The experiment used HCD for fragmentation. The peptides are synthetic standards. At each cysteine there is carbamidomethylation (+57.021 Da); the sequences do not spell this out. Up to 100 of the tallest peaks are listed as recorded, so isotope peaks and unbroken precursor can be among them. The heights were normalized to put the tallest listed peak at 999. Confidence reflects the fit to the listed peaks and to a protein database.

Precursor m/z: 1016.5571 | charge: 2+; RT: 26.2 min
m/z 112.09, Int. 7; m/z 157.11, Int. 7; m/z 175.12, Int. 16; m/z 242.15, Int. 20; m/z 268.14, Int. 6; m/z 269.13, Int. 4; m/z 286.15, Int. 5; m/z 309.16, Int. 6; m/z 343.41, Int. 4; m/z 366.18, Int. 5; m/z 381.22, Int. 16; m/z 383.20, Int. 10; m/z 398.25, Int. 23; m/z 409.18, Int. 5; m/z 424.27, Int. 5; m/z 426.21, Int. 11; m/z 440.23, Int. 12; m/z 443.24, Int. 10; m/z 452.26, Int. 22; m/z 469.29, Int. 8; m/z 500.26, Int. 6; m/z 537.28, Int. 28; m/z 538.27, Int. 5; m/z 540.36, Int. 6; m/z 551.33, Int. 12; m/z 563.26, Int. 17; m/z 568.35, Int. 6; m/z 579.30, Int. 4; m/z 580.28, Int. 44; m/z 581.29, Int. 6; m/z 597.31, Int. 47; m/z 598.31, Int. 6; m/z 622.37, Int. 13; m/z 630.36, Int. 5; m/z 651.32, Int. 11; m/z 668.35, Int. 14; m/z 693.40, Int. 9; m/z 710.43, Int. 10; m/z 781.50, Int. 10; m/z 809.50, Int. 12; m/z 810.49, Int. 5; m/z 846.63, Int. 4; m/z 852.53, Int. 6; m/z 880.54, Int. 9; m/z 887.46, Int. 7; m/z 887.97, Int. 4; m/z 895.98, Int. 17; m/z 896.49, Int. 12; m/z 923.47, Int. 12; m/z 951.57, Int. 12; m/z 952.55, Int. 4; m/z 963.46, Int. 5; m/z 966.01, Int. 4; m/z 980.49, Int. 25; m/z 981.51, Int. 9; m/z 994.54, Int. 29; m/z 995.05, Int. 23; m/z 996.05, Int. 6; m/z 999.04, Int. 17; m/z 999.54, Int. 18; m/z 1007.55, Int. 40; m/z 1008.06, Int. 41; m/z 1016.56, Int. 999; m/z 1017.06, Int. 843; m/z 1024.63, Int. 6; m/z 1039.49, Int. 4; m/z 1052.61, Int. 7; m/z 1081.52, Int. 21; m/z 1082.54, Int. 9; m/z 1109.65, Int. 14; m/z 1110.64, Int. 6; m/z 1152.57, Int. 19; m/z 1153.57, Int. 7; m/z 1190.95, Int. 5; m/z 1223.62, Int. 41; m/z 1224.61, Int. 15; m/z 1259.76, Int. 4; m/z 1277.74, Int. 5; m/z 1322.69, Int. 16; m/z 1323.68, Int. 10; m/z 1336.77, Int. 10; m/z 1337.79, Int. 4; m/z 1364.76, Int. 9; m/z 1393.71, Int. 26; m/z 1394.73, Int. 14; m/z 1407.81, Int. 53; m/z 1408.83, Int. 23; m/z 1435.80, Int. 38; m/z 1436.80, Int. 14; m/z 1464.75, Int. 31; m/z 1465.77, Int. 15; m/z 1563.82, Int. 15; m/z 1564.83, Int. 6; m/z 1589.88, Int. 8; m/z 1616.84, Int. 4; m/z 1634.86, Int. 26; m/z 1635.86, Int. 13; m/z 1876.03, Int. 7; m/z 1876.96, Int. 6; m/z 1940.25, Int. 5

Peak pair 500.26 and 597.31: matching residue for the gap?
With a residue mass of 97.05, proline (P) matches the gap of 97.05.

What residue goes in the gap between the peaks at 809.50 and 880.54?
Peak-to-peak difference 71.04; matches alanine (A), residue mass 71.04.

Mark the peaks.
175.12: y1
443.24: y5
500.26: y6
597.31: y7
668.35: y8
923.47: y11
980.49: y12
1081.52: y13
1152.57: y14
1223.62: y15
1322.69: y16
1393.71: y17
1464.75: y18
1563.82: y19
1634.86: y20
895.98: y21++
242.15: b2
398.25: b3
469.29: b4
568.35: b5
710.43: b7
809.50: b8
880.54: b9
951.57: b10
1052.61: b11
1109.65: b12
1277.74: b14
1364.76: b15
1435.80: b16
1589.88: b18
157.11: y1-H2O
426.21: y5-NH3
580.28: y7-NH3
651.32: y8-NH3
963.46: y12-NH3
1616.84: y20-H2O
887.46: y21-NH3++
381.22: b3-NH3
452.26: b4-NH3
551.33: b5-NH3
622.37: b6-NH3
693.40: b7-NH3
630.36: b14-H2O++
540.36: a5
781.50: a8
1024.63: a11
1336.77: a15
1407.81: a16
1007.55: p-H2O++
1016.56: p++
269.13: GPGG internal
309.16: PGPG internal
112.09: immonium R-NH3
581.29: y7-NH3 isotope
598.31: y7 isotope
896.49: y21++ isotope
1008.06: p-H2O++ isotope
1017.06: p++ isotope
1153.57: y14 isotope
1224.61: y15 isotope
1408.83: a16 isotope
1436.80: b16 isotope
1564.83: y19 isotope
1635.86: y20 isotope

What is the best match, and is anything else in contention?
LQRAVAAVAATGPASAPGPGGGR
Chance of being right: 99%
Other candidates: none in contention

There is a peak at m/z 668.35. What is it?
You are looking at y8 at m/z 668.35, which corresponds to the last 8 residues (APGPGGGR), charge 1+.

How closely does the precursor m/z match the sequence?
Theoretical m/z 1016.5560; mass error +1.1 ppm.